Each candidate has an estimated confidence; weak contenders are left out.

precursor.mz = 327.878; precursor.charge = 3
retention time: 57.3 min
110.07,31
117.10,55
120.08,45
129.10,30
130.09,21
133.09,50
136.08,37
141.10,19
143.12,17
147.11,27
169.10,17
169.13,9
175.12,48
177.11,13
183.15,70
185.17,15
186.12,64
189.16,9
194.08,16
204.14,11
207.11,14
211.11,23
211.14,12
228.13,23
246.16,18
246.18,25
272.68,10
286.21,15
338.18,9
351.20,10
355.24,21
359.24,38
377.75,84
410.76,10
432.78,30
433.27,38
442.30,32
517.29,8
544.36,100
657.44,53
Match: VQPIK[+57.0215]LAR
Chance of being right: 0.90
Modifications: carbamidomethylation on K5
Formula: C44H80N14O11
Calculated mass: 980.6131 Da
Explained intensity: 37%
Bond coverage: 6 of 7
Order taken from the database: V1-Q2
Explained peaks:
110.07,31 (?)
117.10,55 (?)
120.08,45 (?)
129.10,30 (?)
130.09,21 (?)
133.09,50 (?)
136.08,37 (?)
141.10,19 (?)
143.12,17 (?)
147.11,27 (?)
169.10,17 (?)
169.13,9 (?)
175.12,48 (y1)
177.11,13 (?)
183.15,70 (?)
185.17,15 (?)
186.12,64 (?)
189.16,9 (?)
194.08,16 (?)
204.14,11 (?)
207.11,14 (?)
211.11,23 (b2-NH3)
211.14,12 (?)
228.13,23 (b2)
246.16,18 (y2)
246.18,25 (?)
272.68,10 (y4(2+))
286.21,15 (?)
338.18,9 (?)
351.20,10 (?)
355.24,21 (?)
359.24,38 (y3)
377.75,84 (y6(2+))
410.76,10 (?)
432.78,30 (?)
433.27,38 (y7-NH3(2+))
442.30,32 (?)
517.29,8 (?)
544.36,100 (y4)
657.44,53 (y5)

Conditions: Sample details: organism: Gallus gallus; fraction: high-pH fraction 7. Digest: trypsin. Data were collected with HCD fragmentation on Q Exactive.